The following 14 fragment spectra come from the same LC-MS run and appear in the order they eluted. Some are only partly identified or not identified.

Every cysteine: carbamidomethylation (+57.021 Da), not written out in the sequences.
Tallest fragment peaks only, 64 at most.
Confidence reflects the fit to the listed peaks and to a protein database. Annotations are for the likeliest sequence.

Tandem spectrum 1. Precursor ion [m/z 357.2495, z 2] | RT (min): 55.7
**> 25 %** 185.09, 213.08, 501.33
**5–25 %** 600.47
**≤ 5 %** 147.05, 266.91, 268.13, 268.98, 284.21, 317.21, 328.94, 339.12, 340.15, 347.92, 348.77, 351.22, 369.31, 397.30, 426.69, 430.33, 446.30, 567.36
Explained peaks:
317.21  y3 +GIK
430.33  y4 +L
501.33  y5 +A
600.47  y6 +V
213.08  b2 +LV
284.21  b3 +A
397.30  b4 +L
567.36  b6 +GI
185.09  a2
Matches: {"LVALGIK": 0.99}

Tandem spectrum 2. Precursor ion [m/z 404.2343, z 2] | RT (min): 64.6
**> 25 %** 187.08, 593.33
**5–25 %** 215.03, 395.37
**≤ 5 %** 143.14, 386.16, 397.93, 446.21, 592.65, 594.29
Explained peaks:
446.21  y4
593.33  y5 +F
215.03  b2 +TI
187.08  a2
395.37  prec-H2O^2
594.29  y5 isotope
Matches: {"TIFEGLK": 0.90}

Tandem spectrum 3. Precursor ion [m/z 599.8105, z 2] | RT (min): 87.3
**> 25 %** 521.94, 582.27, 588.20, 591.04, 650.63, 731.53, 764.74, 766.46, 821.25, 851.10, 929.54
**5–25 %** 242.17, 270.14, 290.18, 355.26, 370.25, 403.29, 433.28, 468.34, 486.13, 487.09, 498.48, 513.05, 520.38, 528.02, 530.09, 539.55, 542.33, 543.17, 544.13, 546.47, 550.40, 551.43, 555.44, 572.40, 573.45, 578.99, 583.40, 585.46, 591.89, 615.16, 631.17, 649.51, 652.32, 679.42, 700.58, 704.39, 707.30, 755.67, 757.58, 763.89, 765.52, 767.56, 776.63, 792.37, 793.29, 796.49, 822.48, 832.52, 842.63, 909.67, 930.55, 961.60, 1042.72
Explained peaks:
290.18  y2 +DR
403.29  y3 +I
550.40  y4 +F
679.42  y5 +E
766.46  y6 +S
929.54  y7 +Y
1042.72  y8 +I
521.94  y8^2
270.14  b3 +GVI
433.28  b4 +Y
520.38  b5 +S
649.51  b6 +E
796.49  b7 +F
909.67  b8 +I
242.17  a3
591.04  prec-H2O^2
551.43  y4 isotope
767.56  y6 isotope
930.55  y7 isotope
Matches: {"GVIYSEFIDR": 0.99}

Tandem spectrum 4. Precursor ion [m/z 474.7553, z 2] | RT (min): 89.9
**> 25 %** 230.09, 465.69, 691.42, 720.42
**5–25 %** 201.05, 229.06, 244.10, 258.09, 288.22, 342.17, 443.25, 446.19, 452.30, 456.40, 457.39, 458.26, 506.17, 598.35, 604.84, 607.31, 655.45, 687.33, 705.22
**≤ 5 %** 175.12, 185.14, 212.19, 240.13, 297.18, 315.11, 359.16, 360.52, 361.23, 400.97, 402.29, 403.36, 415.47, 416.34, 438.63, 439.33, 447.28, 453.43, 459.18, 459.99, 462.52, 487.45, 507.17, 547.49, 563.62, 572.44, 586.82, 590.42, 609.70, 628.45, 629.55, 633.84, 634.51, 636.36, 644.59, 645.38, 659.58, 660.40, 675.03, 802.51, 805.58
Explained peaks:
244.10  y2 +PK
359.16  y3 +D
506.17  y4 +F
607.31  y5 +T
720.42  y6 +L
229.06  b2 +DI
342.17  b3 +L
443.25  b4 +T
705.22  b6 +FD
802.51  b7 +P
687.33  b6-H2O
201.05  a2
465.69  prec-H2O^2
507.17  y4 isotope
Matches: {"DILTFDPK": 0.99}

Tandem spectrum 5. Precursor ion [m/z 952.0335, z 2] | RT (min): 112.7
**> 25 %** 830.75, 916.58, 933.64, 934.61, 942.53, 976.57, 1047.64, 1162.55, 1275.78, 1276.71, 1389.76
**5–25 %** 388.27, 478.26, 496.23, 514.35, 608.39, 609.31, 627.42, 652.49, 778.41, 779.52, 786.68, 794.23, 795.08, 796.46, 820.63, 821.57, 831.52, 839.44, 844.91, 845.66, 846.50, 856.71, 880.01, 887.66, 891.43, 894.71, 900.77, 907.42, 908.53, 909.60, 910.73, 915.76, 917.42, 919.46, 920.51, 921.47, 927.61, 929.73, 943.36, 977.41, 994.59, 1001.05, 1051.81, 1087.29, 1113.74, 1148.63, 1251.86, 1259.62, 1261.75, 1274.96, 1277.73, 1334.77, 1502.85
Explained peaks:
388.27  y4
652.49  y6 +TY
976.57  y9 +PNI
1047.64  y10 +A
1162.55  y11 +D
1276.71  y12 +N
1389.76  y13 +L
1502.85  y14 +I
514.35  b5
627.42  b6 +L
927.61  b9 +NDA
1251.86  b12 +PNI
1259.62  y12-NH3
839.44  b8-NH3
909.60  b9-H2O
1334.77  b13-H2O
977.41  y9 isotope
1277.73  y12 isotope
Matches: {"TLSVILNDAPNITYAAVK": 0.99}

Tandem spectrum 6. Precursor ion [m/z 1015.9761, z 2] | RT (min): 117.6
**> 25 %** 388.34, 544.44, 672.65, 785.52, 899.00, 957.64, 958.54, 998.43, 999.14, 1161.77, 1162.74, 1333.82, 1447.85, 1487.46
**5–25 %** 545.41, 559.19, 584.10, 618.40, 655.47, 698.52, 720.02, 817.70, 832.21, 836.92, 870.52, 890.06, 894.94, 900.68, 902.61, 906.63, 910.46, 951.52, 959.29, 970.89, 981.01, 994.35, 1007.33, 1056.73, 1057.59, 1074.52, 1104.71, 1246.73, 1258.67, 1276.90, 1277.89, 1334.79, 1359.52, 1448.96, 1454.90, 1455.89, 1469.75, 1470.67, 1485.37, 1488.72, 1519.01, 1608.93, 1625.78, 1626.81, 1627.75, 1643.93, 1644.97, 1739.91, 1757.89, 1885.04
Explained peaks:
388.34  y3 +IQK
544.44  y5 +GV
672.65  y6 +Q
785.52  y7 +L
900.68  y8 +D
957.64  y9 +G
1104.71  y10 +F
1161.77  y11 +G
1276.90  y12 +D
1333.82  y13 +G
1447.85  y14 +N
1519.01  y15 +A
817.70  y16^2 +D
899.00  y17^2 +Y
698.52  b6
870.52  b8 +GD
1074.52  b10 +GF
1246.73  b12 +GD
1643.93  b16
1885.04  b18 +IQ
655.47  y6-NH3
890.06  y17-H2O^2
910.46  b9-NH3
1469.75  b14-H2O
1625.78  b16-H2O
1626.81  b16-NH3
1739.91  b17-NH3
1007.33  prec-H2O^2
545.41  y5 isotope
958.54  y9 isotope
1162.74  y11 isotope
1277.89  y12 isotope
1334.79  y13 isotope
1448.96  y14 isotope
1627.75  b16-NH3 isotope
1644.97  b16 isotope
Matches: {"SFYDANGDGFGDLQGVIQK": 0.99}

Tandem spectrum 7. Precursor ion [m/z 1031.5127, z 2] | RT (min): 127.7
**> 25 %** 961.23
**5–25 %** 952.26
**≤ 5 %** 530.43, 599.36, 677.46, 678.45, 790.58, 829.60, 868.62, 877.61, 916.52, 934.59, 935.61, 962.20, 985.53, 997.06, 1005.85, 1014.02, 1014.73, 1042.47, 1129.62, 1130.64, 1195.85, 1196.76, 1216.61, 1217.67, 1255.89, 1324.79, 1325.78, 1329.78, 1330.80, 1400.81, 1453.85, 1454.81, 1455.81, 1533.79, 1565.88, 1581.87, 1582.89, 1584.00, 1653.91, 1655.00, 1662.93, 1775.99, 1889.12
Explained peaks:
530.43  y4
677.46  y5 +F
790.58  y6 +L
877.61  y7 +S
934.59  y8 +G
1324.79  y11 +ECT
Matches: {"AAPGLAQEECTGSLFELLR": 0.90}

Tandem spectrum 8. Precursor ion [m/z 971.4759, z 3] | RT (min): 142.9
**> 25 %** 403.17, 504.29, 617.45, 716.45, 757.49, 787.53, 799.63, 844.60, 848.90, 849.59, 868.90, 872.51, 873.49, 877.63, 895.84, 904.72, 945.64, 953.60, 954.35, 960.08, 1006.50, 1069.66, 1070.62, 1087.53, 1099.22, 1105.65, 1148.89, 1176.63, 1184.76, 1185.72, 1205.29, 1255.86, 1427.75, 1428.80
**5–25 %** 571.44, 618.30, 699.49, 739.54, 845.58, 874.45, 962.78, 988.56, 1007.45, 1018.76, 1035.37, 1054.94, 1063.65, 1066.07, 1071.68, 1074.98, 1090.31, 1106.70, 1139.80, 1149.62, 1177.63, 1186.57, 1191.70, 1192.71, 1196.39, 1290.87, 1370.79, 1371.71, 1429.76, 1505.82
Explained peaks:
403.17  y3 +NNR
504.29  y4 +T
617.45  y5 +I
716.45  y6 +V
787.53  y7 +A
844.60  y8 +G
945.64  y9 +T
868.90  y16^2
904.72  y17^2 +A
954.35  y18^2 +V
1018.76  y19^2 +E
1074.98  y20^2 +L
1006.50  b9
1105.65  b10 +V
1176.63  b11 +A
1505.82  b14 +NNT
1035.37  b19^2
1063.65  b20^2 +G
1099.22  b21^2 +A
1148.89  b22^2 +V
1205.29  b23^2 +I
1255.86  b24^2 +T
699.49  y6-NH3
1066.07  y20-H2O^2
988.56  b9-H2O
1087.53  b10-H2O
1090.31  b21-H2O^2
1139.80  b22-H2O^2
1196.39  b23-H2O^2
618.30  y5 isotope
845.58  y8 isotope
1007.45  b9 isotope
1106.70  b10 isotope
1177.63  b11 isotope
Matches: {"VSDFDEALEVANNTEYGLTGAVITNNR": 0.90}

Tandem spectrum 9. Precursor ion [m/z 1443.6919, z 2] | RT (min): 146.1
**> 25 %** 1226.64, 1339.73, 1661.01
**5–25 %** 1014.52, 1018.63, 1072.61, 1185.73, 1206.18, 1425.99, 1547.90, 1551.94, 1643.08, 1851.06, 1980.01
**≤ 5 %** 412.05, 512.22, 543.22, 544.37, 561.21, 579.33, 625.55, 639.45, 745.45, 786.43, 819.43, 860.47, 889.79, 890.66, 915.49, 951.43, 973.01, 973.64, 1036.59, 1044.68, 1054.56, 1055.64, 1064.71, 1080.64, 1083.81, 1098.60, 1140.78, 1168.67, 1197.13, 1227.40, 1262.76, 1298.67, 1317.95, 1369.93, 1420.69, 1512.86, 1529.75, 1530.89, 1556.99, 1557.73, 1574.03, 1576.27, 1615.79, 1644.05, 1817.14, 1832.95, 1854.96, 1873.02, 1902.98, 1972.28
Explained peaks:
639.45  y5
786.43  y6 +F
915.49  y7 +E
1014.52  y8 +V
1226.64  y10 +PD
1339.73  y11 +I
1551.94  y13 +LV
1851.06  y16 +PSD
1980.01  y17 +E
1206.18  y21^2
1262.76  y22^2 +L
1036.59  b9
1547.90  b14
1661.01  b15 +I
1873.02  b17 +PD
1832.95  y16-H2O
1018.63  b9-H2O
1529.75  b14-H2O
1854.96  b17-H2O
Matches: {"QYALPGNYEPSDLVIPDVEFSFEEK": 0.90}

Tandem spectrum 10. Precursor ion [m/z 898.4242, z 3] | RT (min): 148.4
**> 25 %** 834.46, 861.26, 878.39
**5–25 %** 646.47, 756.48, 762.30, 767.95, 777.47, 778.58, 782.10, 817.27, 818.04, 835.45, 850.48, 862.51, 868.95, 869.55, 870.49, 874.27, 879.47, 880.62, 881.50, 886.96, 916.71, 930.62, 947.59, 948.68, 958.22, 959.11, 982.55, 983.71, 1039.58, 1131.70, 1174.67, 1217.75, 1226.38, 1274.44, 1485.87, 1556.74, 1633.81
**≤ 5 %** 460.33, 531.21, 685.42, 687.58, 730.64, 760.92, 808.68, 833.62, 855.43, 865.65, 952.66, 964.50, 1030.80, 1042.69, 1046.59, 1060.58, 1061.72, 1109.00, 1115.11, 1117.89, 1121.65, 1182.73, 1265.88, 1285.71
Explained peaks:
460.33  y4
646.47  y6 +DA
777.47  y7 +M
834.46  y8 +G
947.59  y9 +L
1060.58  y10 +I
1131.70  y11 +A
958.22  y20^2
1115.11  y23^2 +NEA
878.39  b8
1046.59  b10 +PA
782.10  b16^2
1633.81  b17 +A
817.27  b17^2
874.27  b18^2 +I
930.62  b19^2 +L
959.11  b20^2 +G
1217.75  b25^2
1274.44  b26^2 +L
1042.69  y10-H2O
762.30  b7-NH3
850.48  a8
778.58  y7 isotope
835.45  y8 isotope
879.47  b8 isotope
948.68  y9 isotope
Matches: {"GEFMNEAVPAGEGAMAAILGMDAEALK": 0.90}

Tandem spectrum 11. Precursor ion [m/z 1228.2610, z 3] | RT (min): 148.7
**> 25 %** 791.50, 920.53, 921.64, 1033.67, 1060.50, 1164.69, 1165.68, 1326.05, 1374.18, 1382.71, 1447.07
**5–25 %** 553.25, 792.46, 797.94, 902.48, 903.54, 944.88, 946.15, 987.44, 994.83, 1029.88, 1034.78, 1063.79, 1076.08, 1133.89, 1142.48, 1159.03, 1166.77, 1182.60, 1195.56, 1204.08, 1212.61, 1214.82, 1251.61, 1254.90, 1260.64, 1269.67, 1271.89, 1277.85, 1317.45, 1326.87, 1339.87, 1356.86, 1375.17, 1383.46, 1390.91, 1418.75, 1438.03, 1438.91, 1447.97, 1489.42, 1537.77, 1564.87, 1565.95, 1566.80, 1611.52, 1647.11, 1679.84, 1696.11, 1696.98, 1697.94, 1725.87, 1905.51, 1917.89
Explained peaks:
791.50  y7
920.53  y8 +E
1033.67  y9 +I
1164.69  y10 +M
1277.85  y11 +I
1566.80  y13 +EC
1060.50  y18^2
1133.89  y19^2 +F
1271.89  y21^2 +IY
1254.90  b11
1564.87  b13 +YF
994.83  b17^2
1326.05  b22^2
1447.07  b24^2 +IE
902.48  y8-H2O
946.15  y16-H2O^2
1438.03  b24-H2O^2
792.46  y7 isotope
921.64  y8 isotope
1034.78  y9 isotope
1165.68  y10 isotope
1565.95  b13 isotope
Matches: {"LLDFGYHPPTIYFPLNVEECIMIEPTETESK": 0.90}

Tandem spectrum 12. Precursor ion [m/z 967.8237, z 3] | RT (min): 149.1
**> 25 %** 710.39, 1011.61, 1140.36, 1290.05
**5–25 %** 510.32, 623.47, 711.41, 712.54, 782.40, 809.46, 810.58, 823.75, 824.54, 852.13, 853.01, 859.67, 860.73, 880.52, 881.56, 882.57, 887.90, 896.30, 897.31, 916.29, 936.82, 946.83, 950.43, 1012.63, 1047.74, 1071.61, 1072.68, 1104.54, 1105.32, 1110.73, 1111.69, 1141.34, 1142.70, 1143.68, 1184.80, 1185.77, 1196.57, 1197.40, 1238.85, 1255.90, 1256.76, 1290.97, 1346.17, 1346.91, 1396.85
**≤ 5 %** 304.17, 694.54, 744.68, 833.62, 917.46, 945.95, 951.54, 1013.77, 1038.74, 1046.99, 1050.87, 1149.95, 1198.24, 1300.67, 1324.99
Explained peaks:
304.17  y2 +ER
710.39  y6
880.52  y8 +AV
1110.73  y10 +VM
1396.85  y14
859.67  y17^2 +ASY
916.29  y18^2 +L
1104.54  y21^2 +DYV
1140.36  y22^2 +A
1290.05  y24^2 +WI
1346.17  y25^2 +I
510.32  b4
623.47  b5 +I
694.54  b6 +A
1071.61  b9 +DYV
1184.80  b10 +L
1255.90  b11 +A
744.68  b13-H2O^2
852.13  b16-H2O^2
809.46  y7 or b7
1011.61  y9 or b19^2
711.41  y6 isotope
881.56  y8 isotope
1072.68  b9 isotope
1111.69  y10 isotope
1185.77  b10 isotope
1256.76  b11 isotope
Matches: {"LPIWIADYVLASYGTGAVMAVPGHDER": 0.99}

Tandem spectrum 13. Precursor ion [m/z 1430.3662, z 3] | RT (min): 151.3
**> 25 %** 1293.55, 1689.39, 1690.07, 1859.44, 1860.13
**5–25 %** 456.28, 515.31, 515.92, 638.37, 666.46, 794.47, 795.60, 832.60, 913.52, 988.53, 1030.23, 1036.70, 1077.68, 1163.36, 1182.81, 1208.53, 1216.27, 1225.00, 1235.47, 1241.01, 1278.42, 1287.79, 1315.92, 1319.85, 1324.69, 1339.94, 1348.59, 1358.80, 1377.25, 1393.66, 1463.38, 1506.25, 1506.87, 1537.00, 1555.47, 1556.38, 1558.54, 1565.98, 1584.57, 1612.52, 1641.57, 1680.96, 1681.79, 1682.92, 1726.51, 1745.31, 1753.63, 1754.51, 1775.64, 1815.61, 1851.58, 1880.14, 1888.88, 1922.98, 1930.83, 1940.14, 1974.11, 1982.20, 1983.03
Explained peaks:
515.31  y5
832.60  y8 +TTD
1030.23  y19^2
1225.00  y22^2 +LFE
1377.25  y25^2 +SAF
1555.47  y29^2
1982.20  y37^2
913.52  b8
1537.00  b15
1348.59  b13-H2O
Matches: {"LLVSCPDQPGIVSAVSAFLFEHGANIIESNQYTTDPEGGR": 0.60}

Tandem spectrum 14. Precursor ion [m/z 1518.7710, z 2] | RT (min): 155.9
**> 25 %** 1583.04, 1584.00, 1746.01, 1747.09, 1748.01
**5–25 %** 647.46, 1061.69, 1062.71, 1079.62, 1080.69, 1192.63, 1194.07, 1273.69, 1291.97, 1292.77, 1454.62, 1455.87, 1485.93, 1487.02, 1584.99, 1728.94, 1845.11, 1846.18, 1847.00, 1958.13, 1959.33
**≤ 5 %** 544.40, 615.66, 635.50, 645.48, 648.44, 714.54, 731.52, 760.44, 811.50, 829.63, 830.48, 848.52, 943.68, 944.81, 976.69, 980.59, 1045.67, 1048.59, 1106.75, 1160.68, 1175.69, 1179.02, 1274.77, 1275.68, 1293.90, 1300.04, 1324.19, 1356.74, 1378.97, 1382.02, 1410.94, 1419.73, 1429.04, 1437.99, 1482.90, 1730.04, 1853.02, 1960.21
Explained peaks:
544.40  y5
943.68  y9
1485.93  y14
1583.04  y15 +P
1746.01  y16 +Y
1845.11  y17 +V
1958.13  y18 +L
980.59  b8
1079.62  b9 +V
1192.63  b10 +L
1291.97  b11 +V
1410.94  y13-H2O
1728.94  y16-NH3
647.46  b5-H2O
760.44  b6-H2O
848.52  b7-NH3
1061.69  b9-H2O
1175.69  b10-NH3
1273.69  b11-H2O
648.44  b5-H2O isotope
1080.69  b9 isotope
1292.77  b11 isotope
1487.02  y14 isotope
1584.00  y15 isotope
1730.04  y16-NH3 isotope
1846.18  y17 isotope
Matches: {"SYIDWISDVLVYPGENELQSLAQGALR": 0.90}

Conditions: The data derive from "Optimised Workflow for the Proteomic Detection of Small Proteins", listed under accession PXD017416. Taxon: Bacillus subtilis subsp. subtilis str. 168. The sample: strain: 168 trp+; material: cells; extract: trypsin digest; method: LTQ Orbitrap Elite, CID. The proteins were cleaved with trypsin. Frag. method: CID. Fragment masses are of low resolution, good to about 0.5 m/z.